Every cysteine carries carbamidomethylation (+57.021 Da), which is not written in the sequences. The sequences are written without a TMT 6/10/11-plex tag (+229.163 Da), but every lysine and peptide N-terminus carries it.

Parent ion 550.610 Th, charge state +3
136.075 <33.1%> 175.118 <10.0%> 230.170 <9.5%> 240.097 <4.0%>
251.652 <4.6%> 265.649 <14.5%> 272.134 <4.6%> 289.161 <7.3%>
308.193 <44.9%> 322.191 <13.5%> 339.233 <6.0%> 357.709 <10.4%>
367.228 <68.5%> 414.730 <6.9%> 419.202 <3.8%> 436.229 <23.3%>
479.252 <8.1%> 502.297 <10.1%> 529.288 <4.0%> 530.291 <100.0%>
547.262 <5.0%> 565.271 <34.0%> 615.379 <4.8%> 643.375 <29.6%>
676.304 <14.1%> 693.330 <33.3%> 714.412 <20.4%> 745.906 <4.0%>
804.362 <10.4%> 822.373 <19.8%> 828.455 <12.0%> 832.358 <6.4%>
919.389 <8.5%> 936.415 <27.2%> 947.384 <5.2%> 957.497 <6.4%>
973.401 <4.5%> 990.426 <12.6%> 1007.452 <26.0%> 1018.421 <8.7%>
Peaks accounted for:
mz,ion
175.118,y1
289.161,y2
436.229,y3
565.271,y4
693.330,y5
822.373,y6
936.415,y7
1007.452,y8
367.228,b1
530.291,b2
265.649,b2 2+
643.375,b3
322.191,b3 2+
714.412,b4
357.709,b4 2+
828.455,b5
414.730,b5 2+
957.497,b6
479.252,b6 2+
272.134,y2-NH3
419.202,y3-NH3
547.262,y4-H2O
676.304,y5-NH3
804.362,y6-H2O
919.389,y7-NH3
990.426,y8-NH3
339.233,a1
502.297,a2
615.379,a3
136.075,immonium Y
230.170,intact tag
Plausible peptides:
1) HYIANEQEFNR [99%]
Modified residues: only the fixed ones
Formula: C70[13C]4H109N20[15N]O22
Calculated monoisotopic mass: 1648.8161 Da
Matched intensity: 87%
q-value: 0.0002
Protein's organism: Chaetomium thermophilum
Observed mass: 1648.808 Da
Order not fixed by the main ion series: none

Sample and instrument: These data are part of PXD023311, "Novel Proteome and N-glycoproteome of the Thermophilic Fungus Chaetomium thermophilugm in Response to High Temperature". The specimen is from Thermochaetoides thermophila. The sample: strain: CGMCC 3.17990; material: mycelium; medium: CCM medium; time: 3 days growth; temperature: 30, 50 and 55 °C mixed in one TMT set; fraction: 10. Enzyme used for proteolysis: trypsin. The peptide ions were fragmented by HCD; the mass spectrometer was Q Exactive Plus.